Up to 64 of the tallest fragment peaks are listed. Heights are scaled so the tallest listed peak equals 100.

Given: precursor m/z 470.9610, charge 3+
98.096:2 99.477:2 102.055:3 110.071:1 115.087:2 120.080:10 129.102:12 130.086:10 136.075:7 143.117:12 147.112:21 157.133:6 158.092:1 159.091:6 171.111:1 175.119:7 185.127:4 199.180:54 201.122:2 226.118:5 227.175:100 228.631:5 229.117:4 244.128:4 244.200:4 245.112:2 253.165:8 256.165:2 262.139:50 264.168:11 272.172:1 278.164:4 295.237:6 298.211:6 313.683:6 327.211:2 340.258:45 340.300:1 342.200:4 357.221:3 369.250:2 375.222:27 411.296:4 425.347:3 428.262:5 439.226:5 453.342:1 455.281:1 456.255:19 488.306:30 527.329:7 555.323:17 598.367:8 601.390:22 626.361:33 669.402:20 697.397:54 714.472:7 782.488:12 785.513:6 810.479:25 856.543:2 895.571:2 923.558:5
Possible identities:
1) [Carbamidomethyl]-IREVAALLLIDK | 0.80
2) IRE[Carbamidomethyl]VAALLLIDK | 0.05
Too few site-determining ions to place the modification firmly.
Protein: Rubisco expression protein (cbbX, A0A6B9XT36)
Observed mass: 1409.861 Da
Ions assigned for the first candidate: imm(E) 102.055 | y1-H2O 129.102 | y1-NH3 130.086 | a1 143.117 | y1 147.112 | int AL-CO 157.133 | b1 171.111 | int AL 185.127 | int LL-CO 199.180 | int EV-CO 201.122 | int LL 227.175 | b3(2+) 228.631 | int EV 229.117 | y2-H2O 244.128 | y2-NH3 245.112 | int AAL 256.165 | y2 262.139 | b4(2+) 278.164 | int ALL 298.211 | b5(2+) 313.683 | b2 327.211 | int LLL 340.258 | int LID 342.200 | int AALL 369.250 | y3 375.222 | int ALLL 411.296 | a3 428.262 | b3-NH3 439.226 | int LLLI 453.342 | int LLID 455.281 | b3 456.255 | y4 488.306 | a4 527.329 | b4 555.323 | a5 598.367 | y5 601.390 | b5 626.361 | a6 669.402 | b6 697.397 | y6 714.472 | a7 782.488 | y7 785.513 | b7 810.479 | y8 856.543 | a8 895.571 | b8 923.558

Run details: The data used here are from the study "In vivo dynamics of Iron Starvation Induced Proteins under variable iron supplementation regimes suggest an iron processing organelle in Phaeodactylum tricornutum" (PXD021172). The origin of the sample is Phaeodactylum tricornutum. Conditions of this sample: material: cells. The sample was digested using trypsin. The mass spectrometer used for acquisition was Q Exactive Plus.